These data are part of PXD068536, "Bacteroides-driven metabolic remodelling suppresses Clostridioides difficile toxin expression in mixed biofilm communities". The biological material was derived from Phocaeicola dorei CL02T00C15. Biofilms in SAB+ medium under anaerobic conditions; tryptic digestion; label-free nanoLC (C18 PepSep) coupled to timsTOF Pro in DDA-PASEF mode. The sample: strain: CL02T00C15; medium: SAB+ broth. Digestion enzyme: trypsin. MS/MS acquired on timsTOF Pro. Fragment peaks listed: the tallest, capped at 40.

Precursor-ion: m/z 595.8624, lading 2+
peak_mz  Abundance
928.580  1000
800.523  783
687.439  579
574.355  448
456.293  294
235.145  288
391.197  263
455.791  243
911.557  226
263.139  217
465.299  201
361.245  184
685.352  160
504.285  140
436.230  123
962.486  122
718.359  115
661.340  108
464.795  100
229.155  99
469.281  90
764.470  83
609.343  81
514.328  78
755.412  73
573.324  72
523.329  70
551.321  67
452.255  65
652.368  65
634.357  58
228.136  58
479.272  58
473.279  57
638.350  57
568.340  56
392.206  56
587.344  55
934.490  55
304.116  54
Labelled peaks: 928.580 y8, 800.523 y7, 687.439 y6, 574.355 y5, 235.145 a2, 391.197 b3, 455.791 y8-H2O(2+), 911.557 y8-NH3, 263.139 b2, 361.245 y3, 504.285 b4, 464.795 y8(2+), 514.328 y9(2+), 228.136 VQ internal, 587.344 precursor-NH3(2+)
Assignment: YVQLLNVTLK - confident, 99%
Elemental formula: C56H95N13O15 | Monoisotopic mass: 1189.7071 Da | Intensity explained: 67% | Cleavages seen: 6 of 9 | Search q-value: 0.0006